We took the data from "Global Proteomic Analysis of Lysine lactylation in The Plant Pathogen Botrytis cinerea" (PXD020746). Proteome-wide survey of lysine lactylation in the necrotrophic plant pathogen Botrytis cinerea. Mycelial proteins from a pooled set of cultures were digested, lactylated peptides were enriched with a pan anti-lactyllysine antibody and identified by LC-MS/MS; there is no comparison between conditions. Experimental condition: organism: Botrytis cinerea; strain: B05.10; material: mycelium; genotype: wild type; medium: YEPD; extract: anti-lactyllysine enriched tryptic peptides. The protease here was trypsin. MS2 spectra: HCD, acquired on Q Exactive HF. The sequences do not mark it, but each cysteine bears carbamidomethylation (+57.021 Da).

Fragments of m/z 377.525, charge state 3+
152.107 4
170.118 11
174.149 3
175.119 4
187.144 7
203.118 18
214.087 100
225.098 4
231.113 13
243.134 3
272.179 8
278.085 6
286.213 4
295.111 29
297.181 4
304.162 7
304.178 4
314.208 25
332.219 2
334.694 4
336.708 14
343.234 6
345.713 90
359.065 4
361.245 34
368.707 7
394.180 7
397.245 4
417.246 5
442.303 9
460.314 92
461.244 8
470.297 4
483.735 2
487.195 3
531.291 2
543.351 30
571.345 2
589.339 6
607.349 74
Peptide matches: {"FSHDLNIER": "very likely, 90%"}
Chemical formula: C49H75N15O16
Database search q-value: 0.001
Stretches of unproven order: F1-D4
Fragment matches: y1 +R = 175.119, y2 +E = 304.162, y3 +I = 417.246, y4 +N = 531.291, b4 = 487.195, y8-NH3(2+) = 483.735